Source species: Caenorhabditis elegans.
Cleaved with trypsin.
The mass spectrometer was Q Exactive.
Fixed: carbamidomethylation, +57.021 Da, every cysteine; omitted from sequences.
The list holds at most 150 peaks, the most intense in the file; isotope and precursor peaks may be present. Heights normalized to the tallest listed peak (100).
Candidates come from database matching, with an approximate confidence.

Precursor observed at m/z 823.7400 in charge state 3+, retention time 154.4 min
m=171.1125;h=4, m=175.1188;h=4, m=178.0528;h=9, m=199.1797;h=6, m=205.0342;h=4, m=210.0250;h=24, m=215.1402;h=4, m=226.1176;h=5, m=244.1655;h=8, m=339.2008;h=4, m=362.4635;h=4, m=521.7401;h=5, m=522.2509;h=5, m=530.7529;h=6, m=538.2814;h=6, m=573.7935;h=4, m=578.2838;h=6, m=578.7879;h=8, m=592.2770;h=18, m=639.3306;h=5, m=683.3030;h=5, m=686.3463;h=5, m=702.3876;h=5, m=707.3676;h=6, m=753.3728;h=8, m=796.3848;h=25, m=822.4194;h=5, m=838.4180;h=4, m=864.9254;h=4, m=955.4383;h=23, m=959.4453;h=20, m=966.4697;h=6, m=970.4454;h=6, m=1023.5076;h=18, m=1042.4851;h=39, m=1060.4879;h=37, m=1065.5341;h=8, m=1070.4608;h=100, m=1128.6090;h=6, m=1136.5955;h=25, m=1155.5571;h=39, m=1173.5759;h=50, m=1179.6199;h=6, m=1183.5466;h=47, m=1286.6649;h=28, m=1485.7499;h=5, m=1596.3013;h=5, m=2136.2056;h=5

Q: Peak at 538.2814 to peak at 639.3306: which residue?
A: The difference is 101.0492, which corresponds to threonine (T), residue mass 101.0477.

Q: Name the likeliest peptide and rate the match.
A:
#1 SDELTHLYTLILN(deam)SDNTYEVK (secure)

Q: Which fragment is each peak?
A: 215.1402 (internal LT), 521.7401 (b(9)-H2O^2+), 530.7529 (b(9)^2+), 538.2814 (y(4)), 578.2838 (b(10)-H2O^2+), 578.7879 (b(10)-H2O^2+ M+1), 592.2770 (y(10)^2+), 639.3306 (y(5)), 683.3030 (b(6)), 753.3728 (y(6)), 796.3848 (b(7)), 955.4383 (y(8)), 959.4453 (b(8)), 966.4697 (b(17)^2+), 1042.4851 (b(9)-H2O), 1060.4879 (b(9)), 1070.4608 (y(9)), 1155.5571 (b(10)-H2O), 1173.5759 (b(10)), 1183.5466 (y(10)), 1286.6649 (b(11))